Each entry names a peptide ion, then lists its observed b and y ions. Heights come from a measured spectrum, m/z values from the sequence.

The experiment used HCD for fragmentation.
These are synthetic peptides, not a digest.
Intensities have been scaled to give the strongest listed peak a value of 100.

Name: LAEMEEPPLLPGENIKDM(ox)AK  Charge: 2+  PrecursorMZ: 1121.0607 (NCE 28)
185.128	3 [b_2]
314.171	11 [b_3]
365.185	4 [y_3]
445.212	6 [b_4]
480.212	2 [y_4]
574.254	9 [b_5]
608.307	5 [y_5]
703.297	25 [b_6]
721.390	2 [y_13^2+]
721.391	2 [y_6]
769.916	100 [y_14^2+]
800.349	6 [b_7]
834.437	8 [y_15^2+]
835.434	5 [y_7]
898.959	2 [y_16^2+]
964.477	6 [y_8]
964.479	6 [y_17^2+]
1010.486	13 [b_9]
1021.498	2 [y_9]
1029.000	4 [y_18^2+]
1064.519	3 [y_19^2+]
1118.551	69 [y_10]
1123.570	27 [b_10]
1231.635	12 [y_11]
1344.719	2 [y_12]
1441.772	9 [y_13]
1538.825	41 [y_14]

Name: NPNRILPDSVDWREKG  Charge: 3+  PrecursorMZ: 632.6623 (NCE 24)
204.134	11 [y_2]
241.627	8 [b_4^2+]
298.169	21 [b_5^2+]
338.182	60 [y_5^2+]
354.711	51 [b_6^2+]
395.696	22 [y_6^2+]
403.238	8 [b_7^2+]
445.230	13 [y_7^2+]
460.751	10 [b_8^2+]
482.247	13 [b_4]
488.746	85 [y_8^2+]
504.267	27 [b_9^2+]
594.786	92 [y_10^2+]
611.315	14 [b_11^2+]
651.328	18 [y_11^2+]
675.357	43 [y_5]
708.415	100 [b_6]
782.405	9 [b_13^2+]
790.384	84 [y_6]
842.942	11 [y_14^2+]
846.926	24 [b_14^2+]
889.453	16 [y_7]
891.468	14 [y_15^2+]
920.495	31 [b_8]
976.485	19 [y_8]
1007.527	17 [b_9]
1091.512	17 [y_9]
1188.564	40 [y_10]
1221.622	20 [b_11]

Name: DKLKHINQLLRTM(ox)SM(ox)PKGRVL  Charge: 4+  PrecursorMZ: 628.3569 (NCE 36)
132.102	27 [y_1]
231.170	7 [y_2]
244.129	64 [b_2]
335.224	43 [y_6^2+]
357.213	70 [b_3]
368.229	10 [b_6^2+]
444.293	54 [y_4]
485.308	19 [b_4]
489.280	9 [b_8^2+]
545.822	10 [b_9^2+]
572.388	25 [y_5]
622.367	21 [b_5]
630.354	12 [y_16^3+]
669.441	100 [y_6]
676.040	86 [y_17^3+]
710.892	12 [y_12^2+]
718.738	22 [y_18^3+]
735.451	69 [b_6]
816.476	20 [y_7]
847.972	20 [b_14^2+]
888.485	43 [y_15^2+]
945.027	16 [y_16^2+]

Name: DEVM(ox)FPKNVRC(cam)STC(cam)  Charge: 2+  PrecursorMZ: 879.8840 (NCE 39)
179.048	14 [y_1]
245.077	100 [b_2]
280.096	5 [y_2]
344.145	44 [b_3]
491.181	7 [b_4]
512.737	3 [y_8^2+]
527.159	2 [y_4]
561.263	11 [y_9^2+]
634.797	2 [y_10^2+]
683.260	8 [y_5]
708.315	1 [y_11^2+]
782.328	8 [y_6]
896.371	19 [y_7]
1024.466	12 [y_8]
1121.519	62 [y_9]
1268.587	13 [y_10]

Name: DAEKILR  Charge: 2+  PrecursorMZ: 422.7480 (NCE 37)
175.119	85 [y_1]
187.071	39 [b_2]
265.195	10 [y_4^2+]
288.203	53 [y_2]
316.114	3 [b_3]
329.716	2 [y_5^2+]
365.235	9 [y_6^2+]
401.287	100 [y_3]
444.209	1 [b_4]
529.382	88 [y_4]
557.293	2 [b_5]
658.425	49 [y_5]
729.462	3 [y_6]

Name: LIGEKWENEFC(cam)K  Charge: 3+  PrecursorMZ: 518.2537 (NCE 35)
147.113	95 [y_1]
227.175	81 [b_2]
292.131	100 [y_4^2+]
307.143	43 [y_2]
454.212	19 [y_3]
550.275	16 [b_9^2+]
570.761	34 [y_8^2+]
583.254	11 [y_4]
663.793	63 [y_10^2+]
697.297	19 [y_5]
720.335	20 [y_11^2+]
826.340	23 [y_6]
1012.419	45 [y_7]